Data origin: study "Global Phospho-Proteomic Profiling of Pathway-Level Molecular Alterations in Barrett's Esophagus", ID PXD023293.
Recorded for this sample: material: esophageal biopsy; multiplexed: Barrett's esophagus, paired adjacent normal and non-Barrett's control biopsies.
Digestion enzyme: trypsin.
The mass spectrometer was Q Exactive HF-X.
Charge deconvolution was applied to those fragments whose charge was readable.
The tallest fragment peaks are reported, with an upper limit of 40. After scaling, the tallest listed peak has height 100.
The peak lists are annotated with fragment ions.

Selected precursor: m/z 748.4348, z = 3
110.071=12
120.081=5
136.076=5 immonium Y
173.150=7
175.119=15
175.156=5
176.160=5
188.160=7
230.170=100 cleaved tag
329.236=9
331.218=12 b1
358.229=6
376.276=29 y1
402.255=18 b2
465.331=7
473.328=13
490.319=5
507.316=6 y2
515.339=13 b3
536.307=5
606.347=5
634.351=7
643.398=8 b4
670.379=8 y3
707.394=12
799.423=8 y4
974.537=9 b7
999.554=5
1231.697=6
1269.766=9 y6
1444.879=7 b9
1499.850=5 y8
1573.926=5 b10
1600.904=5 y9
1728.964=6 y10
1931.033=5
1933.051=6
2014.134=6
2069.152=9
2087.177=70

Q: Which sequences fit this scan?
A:
- (tmt)-TAIQTTEIK(tmt)EYMK(tmt)	99%

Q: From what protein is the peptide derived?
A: Utrophin (UTRN, P46939), residues 708 to 720.

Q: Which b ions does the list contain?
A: b1, b2, b3, b4, b7, b9 and b10.

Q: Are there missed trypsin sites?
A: The sequence shows 1: after K9.

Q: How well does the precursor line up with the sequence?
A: Theoretical m/z 748.4357; mass error -1.1 ppm.